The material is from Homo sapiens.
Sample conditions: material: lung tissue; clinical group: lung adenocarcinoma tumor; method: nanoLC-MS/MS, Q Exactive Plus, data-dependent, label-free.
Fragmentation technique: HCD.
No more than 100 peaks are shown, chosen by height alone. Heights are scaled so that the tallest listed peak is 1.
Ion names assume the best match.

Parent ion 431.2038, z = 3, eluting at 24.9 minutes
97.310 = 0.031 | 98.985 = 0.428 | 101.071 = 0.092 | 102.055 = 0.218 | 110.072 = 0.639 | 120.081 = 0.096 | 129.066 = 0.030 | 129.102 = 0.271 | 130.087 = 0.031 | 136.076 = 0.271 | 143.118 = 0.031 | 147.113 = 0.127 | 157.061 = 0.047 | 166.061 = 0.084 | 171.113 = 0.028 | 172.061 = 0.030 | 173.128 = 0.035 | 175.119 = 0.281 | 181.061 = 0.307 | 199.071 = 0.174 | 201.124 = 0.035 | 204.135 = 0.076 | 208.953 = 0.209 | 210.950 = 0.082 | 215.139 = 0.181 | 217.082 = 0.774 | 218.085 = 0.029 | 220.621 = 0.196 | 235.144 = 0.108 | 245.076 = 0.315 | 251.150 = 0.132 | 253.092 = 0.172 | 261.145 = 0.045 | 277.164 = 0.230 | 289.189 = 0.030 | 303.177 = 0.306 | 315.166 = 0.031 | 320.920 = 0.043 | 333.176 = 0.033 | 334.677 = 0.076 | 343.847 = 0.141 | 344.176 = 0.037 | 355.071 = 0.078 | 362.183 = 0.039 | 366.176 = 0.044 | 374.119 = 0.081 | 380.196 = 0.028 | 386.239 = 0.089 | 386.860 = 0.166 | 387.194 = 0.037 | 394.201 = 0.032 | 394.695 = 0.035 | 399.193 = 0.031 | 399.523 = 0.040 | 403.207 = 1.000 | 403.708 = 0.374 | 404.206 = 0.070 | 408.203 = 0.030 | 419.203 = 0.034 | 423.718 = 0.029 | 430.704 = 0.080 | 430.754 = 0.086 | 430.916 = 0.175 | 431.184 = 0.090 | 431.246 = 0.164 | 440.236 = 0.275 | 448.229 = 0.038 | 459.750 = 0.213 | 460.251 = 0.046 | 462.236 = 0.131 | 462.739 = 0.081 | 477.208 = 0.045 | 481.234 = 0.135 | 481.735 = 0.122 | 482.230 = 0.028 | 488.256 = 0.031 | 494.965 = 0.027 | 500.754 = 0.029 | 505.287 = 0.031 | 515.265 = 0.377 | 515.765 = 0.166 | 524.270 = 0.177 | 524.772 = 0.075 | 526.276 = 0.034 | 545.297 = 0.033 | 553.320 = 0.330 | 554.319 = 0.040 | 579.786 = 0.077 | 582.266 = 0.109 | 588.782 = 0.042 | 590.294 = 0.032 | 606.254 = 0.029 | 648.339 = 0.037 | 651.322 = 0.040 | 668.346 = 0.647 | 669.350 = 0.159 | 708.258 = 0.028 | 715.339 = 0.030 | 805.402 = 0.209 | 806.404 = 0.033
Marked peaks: 101.07 -> immonium Q; 102.06 -> immonium E; 110.07 -> immonium H; 175.12 -> y1; 217.08 -> a2; 218.09 -> a2+i; 220.62 -> y3^2; 245.08 -> b2; 251.15 -> int. IH; 253.09 -> int. HD; 277.16 -> y4^2; 303.18 -> y2; 334.68 -> y5^2; 366.18 -> int. IHD; 374.12 -> b3; 394.20 -> y6-18^2; 394.70 -> y6-17^2; 403.21 -> y6^2; 403.71 -> y6^2+i; 404.21 -> y6^2+2i; 440.24 -> y3; 459.75 -> y7^2; 460.25 -> y7^2+i; 515.27 -> y8-18^2; 515.77 -> y8-18^2+i; 524.27 -> y8^2; 524.77 -> y8^2+i; 553.32 -> y4; 554.32 -> y4+i; 579.79 -> y9-18^2; 606.25 -> b5-18; 651.32 -> y5-17; 668.35 -> y5; 669.35 -> y5+i; 805.40 -> y6; 806.40 -> y6+i
Possible sequences:
1. DEEIHDLHQR (very strong)
Modifications: none | Intensity explained: 60% | Bond coverage: 8 of 9 | From protein: Epoxide hydrolase 1 (EPHX1, P07099) | Location: 57-66 | Protein's organism: Homo sapiens | Order taken from the database: D1-E2